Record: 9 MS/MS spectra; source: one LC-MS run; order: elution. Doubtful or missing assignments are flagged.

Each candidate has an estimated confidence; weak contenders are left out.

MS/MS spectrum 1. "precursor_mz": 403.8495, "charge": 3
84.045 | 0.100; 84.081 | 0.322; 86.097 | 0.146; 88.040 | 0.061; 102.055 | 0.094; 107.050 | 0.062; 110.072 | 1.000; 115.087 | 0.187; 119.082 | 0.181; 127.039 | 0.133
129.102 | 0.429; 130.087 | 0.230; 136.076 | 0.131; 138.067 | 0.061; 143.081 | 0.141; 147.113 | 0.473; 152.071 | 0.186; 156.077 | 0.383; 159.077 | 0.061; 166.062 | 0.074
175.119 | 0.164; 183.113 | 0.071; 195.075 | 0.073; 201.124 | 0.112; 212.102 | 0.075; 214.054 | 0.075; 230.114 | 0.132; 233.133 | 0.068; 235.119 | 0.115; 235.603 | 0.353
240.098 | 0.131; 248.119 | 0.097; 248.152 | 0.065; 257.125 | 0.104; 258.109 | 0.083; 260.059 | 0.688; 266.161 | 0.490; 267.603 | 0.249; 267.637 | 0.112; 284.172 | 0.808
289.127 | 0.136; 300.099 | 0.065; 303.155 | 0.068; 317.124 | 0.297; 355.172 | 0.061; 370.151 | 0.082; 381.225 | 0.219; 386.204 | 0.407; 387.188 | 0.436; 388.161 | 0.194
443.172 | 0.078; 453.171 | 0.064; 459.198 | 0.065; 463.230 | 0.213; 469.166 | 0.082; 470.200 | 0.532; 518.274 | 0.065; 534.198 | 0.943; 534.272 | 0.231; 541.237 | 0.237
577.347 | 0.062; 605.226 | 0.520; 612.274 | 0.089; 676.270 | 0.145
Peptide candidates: unassigned

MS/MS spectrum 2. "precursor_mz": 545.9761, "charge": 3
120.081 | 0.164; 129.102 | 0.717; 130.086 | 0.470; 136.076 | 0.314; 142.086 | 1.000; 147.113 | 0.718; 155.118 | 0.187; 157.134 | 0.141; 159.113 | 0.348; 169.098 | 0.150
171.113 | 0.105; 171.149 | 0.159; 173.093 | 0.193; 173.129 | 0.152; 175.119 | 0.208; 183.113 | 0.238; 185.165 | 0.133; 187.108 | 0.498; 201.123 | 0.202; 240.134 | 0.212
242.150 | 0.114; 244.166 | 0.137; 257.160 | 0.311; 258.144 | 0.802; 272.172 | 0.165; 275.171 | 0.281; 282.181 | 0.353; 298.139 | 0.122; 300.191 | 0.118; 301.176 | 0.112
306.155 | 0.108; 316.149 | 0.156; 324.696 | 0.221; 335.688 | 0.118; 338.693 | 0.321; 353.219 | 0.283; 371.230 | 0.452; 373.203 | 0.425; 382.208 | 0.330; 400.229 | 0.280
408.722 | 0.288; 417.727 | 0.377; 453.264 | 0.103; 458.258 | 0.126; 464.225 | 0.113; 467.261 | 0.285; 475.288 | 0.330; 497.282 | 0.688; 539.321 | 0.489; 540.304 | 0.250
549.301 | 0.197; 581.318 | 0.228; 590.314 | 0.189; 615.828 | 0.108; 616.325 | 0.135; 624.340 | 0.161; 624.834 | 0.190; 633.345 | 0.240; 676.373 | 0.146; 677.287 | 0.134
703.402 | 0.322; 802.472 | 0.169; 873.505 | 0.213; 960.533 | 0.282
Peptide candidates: {"K[Carboxymethyl]ALPAHSAVLDSLQK": 0.75}
Assigned peaks: {"129.102": "y(1)-H2O", "130.086": "y(1)-NH3", "147.113": "y(1)", "159.113": "a(1)", "169.098": "PA internal", "171.113": "AV internal", "173.129": "SL-CO internal", "183.113": "SL-H2O internal", "201.123": "SL internal", "240.134": "b(2)-H2O", "242.150": "LQ internal", "257.160": "y(2)-H2O", "258.144": "b(2)", "275.171": "y(2)", "282.181": "ALP internal", "298.139": "LDS-H2O internal", "306.155": "PAH internal", "316.149": "LDS internal", "338.693": "b(6)(2+)", "353.219": "b(3)-H2O", "371.230": "b(3)", "373.203": "b(7)-H2O(2+)", "382.208": "b(7)(2+)", "408.722": "b(8)-H2O(2+)", "417.727": "b(8)(2+)", "458.258": "y(4)-NH3", "464.225": "PAHSA internal", "467.261": "b(9)(2+)", "475.288": "y(4)", "539.321": "b(5)", "540.304": "precursor-NH3(3+)", "549.301": "y(10)(2+)", "581.318": "b(11)(2+)", "590.314": "y(5)", "615.828": "b(12)-H2O(2+)", "616.325": "b(12)-NH3(2+)", "624.340": "y(12)-H2O(2+)", "624.834": "b(12)(2+)", "633.345": "y(12)(2+)", "676.373": "b(6)", "703.402": "y(6)", "802.472": "y(7)", "873.505": "y(8)", "960.533": "y(9)"}

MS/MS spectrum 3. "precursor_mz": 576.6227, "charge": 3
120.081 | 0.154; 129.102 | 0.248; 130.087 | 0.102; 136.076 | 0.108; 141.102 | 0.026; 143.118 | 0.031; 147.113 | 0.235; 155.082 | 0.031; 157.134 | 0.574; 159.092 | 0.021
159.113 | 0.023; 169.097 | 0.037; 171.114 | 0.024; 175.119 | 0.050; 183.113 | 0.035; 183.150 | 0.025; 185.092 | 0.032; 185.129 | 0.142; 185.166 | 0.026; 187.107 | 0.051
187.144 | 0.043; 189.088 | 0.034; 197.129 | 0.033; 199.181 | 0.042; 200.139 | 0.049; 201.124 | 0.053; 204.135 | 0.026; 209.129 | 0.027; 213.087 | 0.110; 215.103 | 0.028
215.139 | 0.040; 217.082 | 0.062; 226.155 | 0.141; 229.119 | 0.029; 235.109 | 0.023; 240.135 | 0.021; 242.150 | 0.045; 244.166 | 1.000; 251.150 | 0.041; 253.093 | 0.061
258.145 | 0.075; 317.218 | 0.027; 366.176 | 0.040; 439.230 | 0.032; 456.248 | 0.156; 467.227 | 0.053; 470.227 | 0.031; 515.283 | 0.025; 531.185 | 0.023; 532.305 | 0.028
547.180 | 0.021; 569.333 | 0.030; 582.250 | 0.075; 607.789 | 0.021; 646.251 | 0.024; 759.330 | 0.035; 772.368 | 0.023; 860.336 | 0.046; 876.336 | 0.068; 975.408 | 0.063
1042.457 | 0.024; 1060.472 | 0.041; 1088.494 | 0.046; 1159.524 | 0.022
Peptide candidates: unknown

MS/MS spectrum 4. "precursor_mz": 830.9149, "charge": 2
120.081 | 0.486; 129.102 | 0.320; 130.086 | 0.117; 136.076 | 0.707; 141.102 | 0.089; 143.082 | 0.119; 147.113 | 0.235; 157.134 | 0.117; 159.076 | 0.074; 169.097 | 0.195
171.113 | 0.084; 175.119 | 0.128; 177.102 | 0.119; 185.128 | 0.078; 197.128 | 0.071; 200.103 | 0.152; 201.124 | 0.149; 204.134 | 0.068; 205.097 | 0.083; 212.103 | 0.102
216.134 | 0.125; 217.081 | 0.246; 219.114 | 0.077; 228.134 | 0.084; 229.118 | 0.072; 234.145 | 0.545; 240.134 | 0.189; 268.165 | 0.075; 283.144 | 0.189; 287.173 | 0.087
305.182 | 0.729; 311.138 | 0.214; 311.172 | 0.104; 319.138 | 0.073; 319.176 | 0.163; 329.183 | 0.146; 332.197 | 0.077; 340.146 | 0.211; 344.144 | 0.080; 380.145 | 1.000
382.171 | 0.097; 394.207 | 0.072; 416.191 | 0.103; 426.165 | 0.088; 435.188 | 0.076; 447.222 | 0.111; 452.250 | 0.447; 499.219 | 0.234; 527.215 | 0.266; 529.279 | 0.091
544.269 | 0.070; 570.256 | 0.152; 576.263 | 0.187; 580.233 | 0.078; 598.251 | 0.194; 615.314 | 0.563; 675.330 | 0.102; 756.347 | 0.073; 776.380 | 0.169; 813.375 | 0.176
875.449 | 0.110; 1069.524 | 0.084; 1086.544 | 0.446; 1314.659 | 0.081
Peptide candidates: {"AAGFN[Deamidated]LPNVTVEDQGK": 0.98}
Assigned peaks: {"120.081": "imm F", "129.102": "y(1)-H2O", "130.086": "y(1)-NH3", "143.082": "b(2)", "147.113": "y(1)", "200.103": "b(3)", "204.134": "y(2)", "311.172": "PNV internal", "332.197": "y(3)", "344.144": "VED internal", "447.222": "y(4)", "576.263": "y(5)", "675.330": "y(6)", "776.380": "y(7)", "875.449": "y(8)", "1069.524": "y(10)-NH3", "1086.544": "y(10)", "1314.659": "y(12)"}

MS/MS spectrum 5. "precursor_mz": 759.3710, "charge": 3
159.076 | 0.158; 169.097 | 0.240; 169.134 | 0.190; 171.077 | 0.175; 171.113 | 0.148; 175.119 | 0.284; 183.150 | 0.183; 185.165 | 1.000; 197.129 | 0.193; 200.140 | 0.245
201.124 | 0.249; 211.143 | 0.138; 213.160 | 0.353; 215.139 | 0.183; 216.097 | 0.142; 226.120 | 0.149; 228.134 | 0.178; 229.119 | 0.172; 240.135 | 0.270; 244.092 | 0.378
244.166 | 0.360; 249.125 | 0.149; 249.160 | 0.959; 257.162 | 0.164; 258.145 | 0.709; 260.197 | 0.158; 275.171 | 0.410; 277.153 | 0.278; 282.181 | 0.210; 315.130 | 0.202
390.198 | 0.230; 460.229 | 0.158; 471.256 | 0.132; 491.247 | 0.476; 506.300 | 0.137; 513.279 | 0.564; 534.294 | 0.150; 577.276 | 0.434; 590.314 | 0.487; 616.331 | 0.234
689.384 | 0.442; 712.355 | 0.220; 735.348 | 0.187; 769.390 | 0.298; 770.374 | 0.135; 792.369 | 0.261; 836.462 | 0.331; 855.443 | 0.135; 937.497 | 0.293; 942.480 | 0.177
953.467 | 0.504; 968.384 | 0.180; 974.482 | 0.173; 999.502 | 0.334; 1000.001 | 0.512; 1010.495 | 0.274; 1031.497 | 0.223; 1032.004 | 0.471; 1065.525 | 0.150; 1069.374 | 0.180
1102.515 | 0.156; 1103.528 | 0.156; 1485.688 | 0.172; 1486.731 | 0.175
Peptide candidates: {"YITGVMSTNDQQTFVVTDQK at M+1": 0.90}
Assigned peaks: {"249.160": "a(2)", "257.162": "y(2)-H2O", "258.145": "y(2)-NH3", "275.171": "y(2)", "277.153": "b(2)", "390.198": "y(3)", "491.247": "y(4)", "506.300": "a(5)", "534.294": "b(5)", "590.314": "y(5)", "689.384": "y(6)", "836.462": "y(7)", "937.497": "y(8)"}

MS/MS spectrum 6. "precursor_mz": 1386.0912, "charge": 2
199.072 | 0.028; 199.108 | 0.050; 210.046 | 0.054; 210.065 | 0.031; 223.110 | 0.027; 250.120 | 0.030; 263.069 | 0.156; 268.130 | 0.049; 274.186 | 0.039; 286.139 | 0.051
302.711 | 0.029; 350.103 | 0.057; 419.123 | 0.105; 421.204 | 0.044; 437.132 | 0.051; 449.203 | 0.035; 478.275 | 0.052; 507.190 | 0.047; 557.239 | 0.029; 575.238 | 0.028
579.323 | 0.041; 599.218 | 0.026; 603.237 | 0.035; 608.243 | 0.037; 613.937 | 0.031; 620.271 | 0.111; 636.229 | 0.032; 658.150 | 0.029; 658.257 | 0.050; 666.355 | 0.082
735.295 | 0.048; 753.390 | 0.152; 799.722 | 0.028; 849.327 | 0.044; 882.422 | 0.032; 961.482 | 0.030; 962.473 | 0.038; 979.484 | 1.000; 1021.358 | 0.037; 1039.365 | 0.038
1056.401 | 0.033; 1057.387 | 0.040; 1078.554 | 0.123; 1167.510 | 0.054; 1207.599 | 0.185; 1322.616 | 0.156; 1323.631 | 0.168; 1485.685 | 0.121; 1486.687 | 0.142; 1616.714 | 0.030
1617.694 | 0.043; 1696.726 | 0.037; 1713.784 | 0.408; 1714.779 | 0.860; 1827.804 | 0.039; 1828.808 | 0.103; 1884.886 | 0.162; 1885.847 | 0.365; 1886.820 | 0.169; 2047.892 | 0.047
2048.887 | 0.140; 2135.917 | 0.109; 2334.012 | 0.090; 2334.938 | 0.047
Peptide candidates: {"M[Oxidation]DSSPTSYGN[Deamidated]PMYDEVPESSTGFVR at M+1": 0.90}
Assigned peaks: {"199.072": "b(2)-CH4SO", "199.108": "PT internal", "263.069": "b(2)", "268.130": "SPT-H2O internal", "274.186": "y(2)", "286.139": "SPT internal", "350.103": "b(3)", "419.123": "b(4)-H2O", "437.132": "b(4)", "449.203": "PTSY internal", "478.275": "y(4)", "507.190": "N[Deamidated]PMY internal", "579.323": "y(5)", "636.229": "PMYDE internal", "666.355": "y(6)", "753.390": "y(7)", "882.422": "y(8)", "961.482": "y(9)-H2O", "962.473": "y(9)-NH3", "979.484": "y(9)", "1039.365": "b(10)-H2O", "1057.387": "b(10)", "1078.554": "y(10)", "1167.510": "y(21)(2+)", "1207.599": "y(11)", "1322.616": "y(12)", "1323.631": "y(12) 13C", "1485.685": "y(13)", "1486.687": "y(13) 13C", "1616.714": "y(14)", "1696.726": "y(15)-NH3", "1713.784": "y(15)", "1714.779": "y(15) 13C", "1828.808": "y(16)", "1885.847": "y(17)", "2048.887": "y(18)", "2135.917": "y(19)", "2334.012": "y(21)"}

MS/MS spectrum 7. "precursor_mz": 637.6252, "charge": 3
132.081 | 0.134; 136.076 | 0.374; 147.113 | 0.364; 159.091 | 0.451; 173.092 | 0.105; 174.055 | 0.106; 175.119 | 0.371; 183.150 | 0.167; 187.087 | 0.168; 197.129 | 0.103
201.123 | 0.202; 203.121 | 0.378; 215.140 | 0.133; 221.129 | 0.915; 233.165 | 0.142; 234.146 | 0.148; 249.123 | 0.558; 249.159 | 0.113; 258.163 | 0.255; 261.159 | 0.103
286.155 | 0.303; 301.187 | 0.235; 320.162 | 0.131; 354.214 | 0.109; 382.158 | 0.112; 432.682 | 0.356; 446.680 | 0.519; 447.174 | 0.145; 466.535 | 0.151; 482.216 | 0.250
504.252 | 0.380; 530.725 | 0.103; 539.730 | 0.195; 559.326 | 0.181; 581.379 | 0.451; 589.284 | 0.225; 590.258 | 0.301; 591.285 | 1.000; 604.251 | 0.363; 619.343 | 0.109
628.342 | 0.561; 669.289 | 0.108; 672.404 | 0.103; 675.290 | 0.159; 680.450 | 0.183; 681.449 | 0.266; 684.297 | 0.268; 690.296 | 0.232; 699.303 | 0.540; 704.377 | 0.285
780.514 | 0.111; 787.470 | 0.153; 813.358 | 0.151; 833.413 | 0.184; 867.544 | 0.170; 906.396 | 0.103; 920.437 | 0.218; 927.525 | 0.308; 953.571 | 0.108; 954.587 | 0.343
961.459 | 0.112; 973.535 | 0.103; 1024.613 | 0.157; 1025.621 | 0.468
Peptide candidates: {"VWLDPNEVSEISGANSR with a calcium ion in place of two protons (+37.947 Da); the site is not settled": 0.90}
Assigned peaks: {"159.091": "imm W", "175.119": "y(1)", "258.163": "a(2)", "286.155": "b(2)", "504.252": "y(5)", "591.285": "y(6)", "813.358": "y(15)(2+)", "833.413": "y(8)", "906.396": "y(16)(2+)", "920.437": "y(9)"}

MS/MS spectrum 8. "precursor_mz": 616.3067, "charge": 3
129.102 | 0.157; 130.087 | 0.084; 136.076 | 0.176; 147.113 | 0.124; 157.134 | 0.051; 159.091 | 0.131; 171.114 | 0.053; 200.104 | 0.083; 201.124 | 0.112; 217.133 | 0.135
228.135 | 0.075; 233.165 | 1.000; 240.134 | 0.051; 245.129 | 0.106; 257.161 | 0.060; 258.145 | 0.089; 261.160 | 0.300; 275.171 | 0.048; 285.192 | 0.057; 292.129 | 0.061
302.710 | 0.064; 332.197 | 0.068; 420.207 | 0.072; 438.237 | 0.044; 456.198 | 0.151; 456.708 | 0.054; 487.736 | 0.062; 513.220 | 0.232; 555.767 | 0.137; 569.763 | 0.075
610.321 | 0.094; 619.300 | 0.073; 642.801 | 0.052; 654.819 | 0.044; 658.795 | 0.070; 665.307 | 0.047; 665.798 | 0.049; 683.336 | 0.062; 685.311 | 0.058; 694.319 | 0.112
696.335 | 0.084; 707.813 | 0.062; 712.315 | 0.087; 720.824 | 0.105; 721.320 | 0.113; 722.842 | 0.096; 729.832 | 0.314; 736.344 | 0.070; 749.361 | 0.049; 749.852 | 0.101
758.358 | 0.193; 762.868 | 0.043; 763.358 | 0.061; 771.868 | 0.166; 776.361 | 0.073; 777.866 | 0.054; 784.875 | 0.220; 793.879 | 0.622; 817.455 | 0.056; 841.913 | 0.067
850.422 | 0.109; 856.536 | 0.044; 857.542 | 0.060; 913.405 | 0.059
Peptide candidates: {"FLAAGLNADNLVATYQK, carrying a calcium ion in place of two protons (+37.947 Da) at an undetermined site": 0.90}
Assigned peaks: {"129.102": "y(1)-H2O", "130.087": "y(1)-NH3", "136.076": "imm Y", "147.113": "y(1)", "171.114": "GL internal", "200.104": "AAG internal", "228.135": "LN internal", "233.165": "a(2)", "257.161": "y(2)-H2O", "258.145": "y(2)-NH3", "261.160": "b(2)", "275.171": "y(2)", "292.129": "YQ internal", "332.197": "b(3)", "438.237": "y(3)", "610.321": "y(5)", "722.842": "y(13)(2+)", "749.361": "y(14)-H2O(2+)", "749.852": "y(14)-NH3(2+)", "758.358": "y(14)(2+)", "784.875": "y(15)-H2O(2+)", "793.879": "y(15)(2+)", "841.913": "y(16)-NH3(2+)", "850.422": "y(16)(2+)"}

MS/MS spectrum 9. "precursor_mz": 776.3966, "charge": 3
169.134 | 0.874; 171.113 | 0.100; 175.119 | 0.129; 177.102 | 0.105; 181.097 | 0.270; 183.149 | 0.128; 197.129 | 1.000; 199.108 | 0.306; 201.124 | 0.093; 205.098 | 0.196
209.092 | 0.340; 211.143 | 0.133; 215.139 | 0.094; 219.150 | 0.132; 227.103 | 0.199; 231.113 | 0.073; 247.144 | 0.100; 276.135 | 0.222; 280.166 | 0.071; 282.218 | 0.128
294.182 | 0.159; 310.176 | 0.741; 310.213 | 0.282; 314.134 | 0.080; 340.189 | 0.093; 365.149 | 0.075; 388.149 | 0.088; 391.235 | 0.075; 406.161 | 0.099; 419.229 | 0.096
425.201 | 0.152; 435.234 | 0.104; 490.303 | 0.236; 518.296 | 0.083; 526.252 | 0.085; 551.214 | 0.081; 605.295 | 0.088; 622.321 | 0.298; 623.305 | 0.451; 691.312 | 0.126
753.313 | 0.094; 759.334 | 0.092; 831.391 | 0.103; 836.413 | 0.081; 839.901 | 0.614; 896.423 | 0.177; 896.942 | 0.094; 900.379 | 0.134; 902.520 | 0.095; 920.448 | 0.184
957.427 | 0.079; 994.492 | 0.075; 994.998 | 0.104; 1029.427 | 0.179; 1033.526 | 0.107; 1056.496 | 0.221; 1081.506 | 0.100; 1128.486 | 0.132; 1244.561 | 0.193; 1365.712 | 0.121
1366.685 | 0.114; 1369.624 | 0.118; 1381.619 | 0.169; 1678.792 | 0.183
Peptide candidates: {"EPIPVIPTVHYNMGGVPTN[Deamidated]YK": 0.99}
Assigned peaks: {"199.108": "a(2)", "209.092": "b(2)-H2O", "227.103": "b(2)", "310.176": "y(2)", "310.213": "IPV internal", "314.134": "PTN[Deamidated] internal", "340.189": "b(3)", "419.229": "b(4)-H2O", "425.201": "y(3)", "435.234": "PTVH internal", "518.296": "b(5)-H2O", "526.252": "y(4)", "605.295": "y(5)-H2O", "623.305": "y(5)", "691.312": "y(12)(2+)", "831.391": "y(15)-NH3(2+)", "836.413": "y(8)", "839.901": "y(15)(2+)", "994.492": "y(18)(2+)", "994.998": "y(18)(2+) 13C", "1081.506": "y(10)", "1244.561": "y(11)", "1381.619": "y(12)", "1678.792": "y(15)"}

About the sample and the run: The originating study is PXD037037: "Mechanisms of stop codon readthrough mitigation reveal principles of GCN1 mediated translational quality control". The study's record names Caenorhabditis elegans and Homo sapiens. Proteins were digested with trypsin. Mass spectrometer: Q Exactive HF. Fragmentation method: HCD.